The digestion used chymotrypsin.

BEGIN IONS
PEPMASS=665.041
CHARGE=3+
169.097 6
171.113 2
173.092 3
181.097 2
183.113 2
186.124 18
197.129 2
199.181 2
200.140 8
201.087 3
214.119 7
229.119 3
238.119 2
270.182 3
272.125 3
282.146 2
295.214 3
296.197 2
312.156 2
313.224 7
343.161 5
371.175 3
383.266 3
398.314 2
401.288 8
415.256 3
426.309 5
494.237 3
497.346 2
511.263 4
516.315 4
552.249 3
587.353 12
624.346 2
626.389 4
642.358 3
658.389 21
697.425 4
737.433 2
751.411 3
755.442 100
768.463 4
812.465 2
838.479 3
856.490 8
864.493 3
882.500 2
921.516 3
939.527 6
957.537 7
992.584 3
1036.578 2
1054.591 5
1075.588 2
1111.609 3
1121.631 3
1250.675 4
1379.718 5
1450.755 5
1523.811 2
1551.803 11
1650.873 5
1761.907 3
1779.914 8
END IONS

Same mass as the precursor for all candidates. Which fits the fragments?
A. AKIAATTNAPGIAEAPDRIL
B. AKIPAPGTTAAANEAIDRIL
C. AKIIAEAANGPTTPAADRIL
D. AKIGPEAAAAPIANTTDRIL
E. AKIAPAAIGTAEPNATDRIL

C fits best. b and y ions matched: 6 for A, 4 for B, 19 for C, 4 for D and 4 for E.

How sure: 99%
Peaks accounted for:
mz,ion
755.442,y7
658.389,y6
587.353,y5
401.288,y3
856.490,y8
200.140,b2
957.537,y9
313.224,b3
939.527,b10
169.097,internal PA
343.161,internal AEAA
1054.591,y10
426.309,b4
516.315,y4
511.263,internal PAADR
768.463,b8
697.425,b7
626.389,b6
201.087,internal AE
864.493,b9-H2O
295.214,b3-H2O
1111.609,y11
173.092,internal AE-CO
838.479,y8-H2O
921.516,b10-H2O
272.125,internal AEA
624.346,internal PAADRI
183.113,b2-NH3
737.433,y7-H2O
497.346,b5
882.500,b9
1036.578,b11
296.197,b3-NH3
398.314,a4